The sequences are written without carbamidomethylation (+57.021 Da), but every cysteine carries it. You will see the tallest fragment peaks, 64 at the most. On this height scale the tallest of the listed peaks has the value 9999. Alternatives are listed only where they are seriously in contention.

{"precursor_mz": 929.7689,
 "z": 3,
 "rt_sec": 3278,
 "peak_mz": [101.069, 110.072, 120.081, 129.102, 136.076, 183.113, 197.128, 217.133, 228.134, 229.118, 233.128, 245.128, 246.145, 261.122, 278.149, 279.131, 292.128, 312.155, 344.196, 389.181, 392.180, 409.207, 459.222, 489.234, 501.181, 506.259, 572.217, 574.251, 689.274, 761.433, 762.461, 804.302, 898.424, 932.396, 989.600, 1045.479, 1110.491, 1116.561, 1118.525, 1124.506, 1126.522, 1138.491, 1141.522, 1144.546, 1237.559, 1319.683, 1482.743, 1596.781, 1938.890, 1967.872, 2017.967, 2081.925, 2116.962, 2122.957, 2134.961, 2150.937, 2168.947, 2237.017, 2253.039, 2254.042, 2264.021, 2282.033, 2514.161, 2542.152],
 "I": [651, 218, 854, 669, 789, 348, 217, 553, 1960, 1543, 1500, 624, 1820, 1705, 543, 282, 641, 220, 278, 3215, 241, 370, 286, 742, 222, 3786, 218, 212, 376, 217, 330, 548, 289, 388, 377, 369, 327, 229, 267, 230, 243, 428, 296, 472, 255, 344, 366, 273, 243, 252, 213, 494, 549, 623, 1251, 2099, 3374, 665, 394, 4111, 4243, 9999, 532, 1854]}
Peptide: FPVDDDDKIVGGYTCRENSIPYQV [almost certain, 99%]
Mods: only the fixed ones
Chemical formula: C122H183N31O42S
Mass error: -0.3 ppm
Explained intensity: 82%
Bonds covered: 15 of 23
Protein: Trypsin-5 (Try5, Q9QUK9)
Position in protein: 16-39
Neutral mass: 2786.285 Da
Residues whose order the peaks leave open: F1-P2, G11-E17, Q23-V24
Ions assigned: 2282.033 b20, 2264.021 b20-H2O, 2254.042 a20, 506.259 y4, 2168.947 b19, 389.181 internal PYQ, 2150.937 b19-H2O, 228.134 y2-H2O, 2542.152 b22, 246.145 y2, 261.122 internal PY, 229.118 y2-NH3, 233.128 internal PY-CO, 120.081 imm(F), 136.076 imm(Y), 489.234 y4-NH3, 292.128 internal YQ, 245.128 b2, 217.133 a2, 804.302 b7, 2514.161 a22, 2081.925 b18, 1144.546 b10, 932.396 b8, 689.274 b6, 409.207 y3, 1045.479 b9, 1141.522 b20(2+), 459.222 b4, 344.196 b3, 1967.872 b17, 392.180 y3-NH3, 1116.561 a10, 312.155 internal PVD, 197.128 internal PV, 574.251 b5

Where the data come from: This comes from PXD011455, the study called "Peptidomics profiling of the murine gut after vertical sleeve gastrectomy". The specimen is from Mus musculus. Tissue homogenised in 6M guanidine HCl, proteins precipitated with 80% acetonitrile, HLB micro-elution SPE, reduction and alkylation; nano and normal flow LC-MS/MS on Ultimate 3000 with Q Exactive Plus, data-dependent acquisition, intact peptide search. The sample: extract: 80% acetonitrile supernatant, HLB solid phase extraction, reduced and alkylated peptides. Was there a digestion step? No, the peptides were measured without protease treatment.